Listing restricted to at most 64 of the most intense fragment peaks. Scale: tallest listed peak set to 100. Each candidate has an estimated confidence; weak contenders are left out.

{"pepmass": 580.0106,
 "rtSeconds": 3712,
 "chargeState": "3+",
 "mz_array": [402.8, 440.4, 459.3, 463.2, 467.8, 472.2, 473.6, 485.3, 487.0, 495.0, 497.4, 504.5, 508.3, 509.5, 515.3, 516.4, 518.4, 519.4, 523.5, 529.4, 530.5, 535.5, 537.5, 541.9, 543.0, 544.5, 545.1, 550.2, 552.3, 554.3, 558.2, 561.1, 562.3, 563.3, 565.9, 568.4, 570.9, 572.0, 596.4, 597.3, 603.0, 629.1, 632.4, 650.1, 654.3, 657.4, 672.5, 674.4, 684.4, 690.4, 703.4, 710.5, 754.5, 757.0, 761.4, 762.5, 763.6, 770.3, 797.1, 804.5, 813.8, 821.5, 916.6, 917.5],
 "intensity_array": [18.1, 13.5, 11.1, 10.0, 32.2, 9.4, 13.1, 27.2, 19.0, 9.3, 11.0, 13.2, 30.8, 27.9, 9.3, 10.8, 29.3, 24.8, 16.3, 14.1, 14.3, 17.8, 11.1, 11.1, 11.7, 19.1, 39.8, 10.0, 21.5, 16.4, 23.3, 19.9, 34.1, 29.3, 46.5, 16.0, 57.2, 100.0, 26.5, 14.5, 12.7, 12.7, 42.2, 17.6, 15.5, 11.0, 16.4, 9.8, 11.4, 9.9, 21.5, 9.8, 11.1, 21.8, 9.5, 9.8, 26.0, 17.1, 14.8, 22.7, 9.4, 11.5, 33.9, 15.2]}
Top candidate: IVAGVGVPQITAISDVAK
Probability: 0.99
Formula: C78H136N20O24
Calculated monoisotopic mass: 1737.0036 Da
Precursor mass error: +3.6 ppm
Explained intensity: 35%
Protein match: Inosine-5'-monophosphate dehydrogenase (guaB, A0A1E7YKA4)
Observed mass: 1737.010 Da
Assignments:
- 440.4: b5
- 467.8: b10^2+
- 497.4: b6
- 518.4: b11^2+
- 523.5: y10^2+
- 545.1: b12-H2O^2+
- 572.0: y11^2+
- 596.4: b7
- 632.4: y6
- 650.1: y13^2+
- 703.4: y7
- 763.6: y16^2+
- 804.5: y8
- 821.5: b9
- 916.6: b10-H2O

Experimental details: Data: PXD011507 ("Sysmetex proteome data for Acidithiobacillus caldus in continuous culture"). The sample derives from Acidithiobacillus caldus. Reference proteome of the acidophilic sulfur-oxidising bacterium Acidithiobacillus caldus grown axenically in continuous culture, part of a biomining project studying planktonic and biofilm cells of single and mixed acidophile cultures on chalcopyrite. Sample details: strain: DSM 8584; genome: GCF_000175575.2; setting: axenic continuous culture, 38 °C; medium: Mackintosh basal salt medium with 5 mM potassium tetrathionate, pH 2.0. Protein digestion was performed with trypsin. Fragmentation was carried out by CID, with LTQ Orbitrap Elite as the instrument. Fragment tolerance: 0.5 m/z.